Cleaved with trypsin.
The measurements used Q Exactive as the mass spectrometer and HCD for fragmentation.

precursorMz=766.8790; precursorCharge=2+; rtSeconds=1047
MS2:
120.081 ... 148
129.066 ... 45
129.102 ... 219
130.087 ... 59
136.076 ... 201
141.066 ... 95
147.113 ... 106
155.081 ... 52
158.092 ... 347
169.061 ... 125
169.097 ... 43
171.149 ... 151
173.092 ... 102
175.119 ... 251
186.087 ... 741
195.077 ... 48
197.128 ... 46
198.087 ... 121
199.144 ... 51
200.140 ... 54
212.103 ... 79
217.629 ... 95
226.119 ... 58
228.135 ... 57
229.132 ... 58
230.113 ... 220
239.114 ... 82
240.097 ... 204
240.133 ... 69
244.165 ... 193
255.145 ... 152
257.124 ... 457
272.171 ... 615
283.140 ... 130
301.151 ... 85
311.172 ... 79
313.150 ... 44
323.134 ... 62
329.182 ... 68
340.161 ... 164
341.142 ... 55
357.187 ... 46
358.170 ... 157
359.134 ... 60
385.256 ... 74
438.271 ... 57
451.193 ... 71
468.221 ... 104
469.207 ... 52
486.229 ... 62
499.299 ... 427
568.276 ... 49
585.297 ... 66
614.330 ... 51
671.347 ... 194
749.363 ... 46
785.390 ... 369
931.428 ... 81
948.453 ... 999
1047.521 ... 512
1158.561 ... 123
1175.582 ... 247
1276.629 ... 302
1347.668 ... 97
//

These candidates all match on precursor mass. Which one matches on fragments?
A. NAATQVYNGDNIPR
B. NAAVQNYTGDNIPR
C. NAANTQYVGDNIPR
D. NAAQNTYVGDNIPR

NAATQVYNGDNIPR, option A. Matched fragment ions of the b and y series: 17 for A, 10 for B, 10 for C and 10 for D.

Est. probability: 0.99
Ions assigned:
136.076: imm Y
155.081: int(AT-H2O)
158.092: a2
169.061: b2-NH3
173.092: int(AT)
175.119: y1
186.087: b2
200.140: int(QV-CO)
212.103: int(TQ-H2O)
228.135: int(QV)
229.132: a3
230.113: int(TQ)
239.114: b3-H2O
240.097: b3-NH3
255.145: y2-NH3
257.124: b3
272.171: y2
283.140: int(ATQ-H2O)
301.151: int(ATQ)
311.172: int(TQV-H2O)
329.182: int(TQV)
340.161: b4-H2O
341.142: b4-NH3
358.170: b4
385.256: y3
468.221: b5-H2O
469.207: b5-NH3
486.229: b5
499.299: y4
568.276: b6-NH3
585.297: b6
614.330: y5
671.347: y6
785.390: y7
931.428: y8-NH3
948.453: y8
1047.521: y9
1158.561: y10-NH3
1175.582: y10
1276.629: y11
1347.668: y12